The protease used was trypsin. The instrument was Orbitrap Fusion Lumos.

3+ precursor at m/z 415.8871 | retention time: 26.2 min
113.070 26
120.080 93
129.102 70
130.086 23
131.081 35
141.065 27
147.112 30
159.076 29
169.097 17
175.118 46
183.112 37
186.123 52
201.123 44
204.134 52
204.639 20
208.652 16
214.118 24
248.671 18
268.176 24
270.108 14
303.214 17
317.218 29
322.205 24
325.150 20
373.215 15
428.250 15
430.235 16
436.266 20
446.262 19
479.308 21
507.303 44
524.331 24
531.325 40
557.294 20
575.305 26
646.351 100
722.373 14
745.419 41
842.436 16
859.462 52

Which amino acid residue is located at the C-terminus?
R = arginine.

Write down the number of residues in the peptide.
Number of residues: 11.

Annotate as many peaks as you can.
[(131.081, "a2"), (141.065, "b2-H2O"), (159.076, "b2"), (175.118, "y1"), (208.652, "y3++"), (270.108, "b3-H2O"), (303.214, "y2"), (373.215, "y6++"), (430.235, "y7++"), (531.325, "y4"), (646.351, "y5"), (745.419, "y6"), (842.436, "y7-NH3"), (859.462, "y7")]

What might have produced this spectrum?
1. GTEVNVDDIKR, probability 0.99

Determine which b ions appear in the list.
b2.

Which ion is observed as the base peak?
Assignment for m/z 646.351: y5, i.e. the last 5 residues (DDIKR), charge 1+.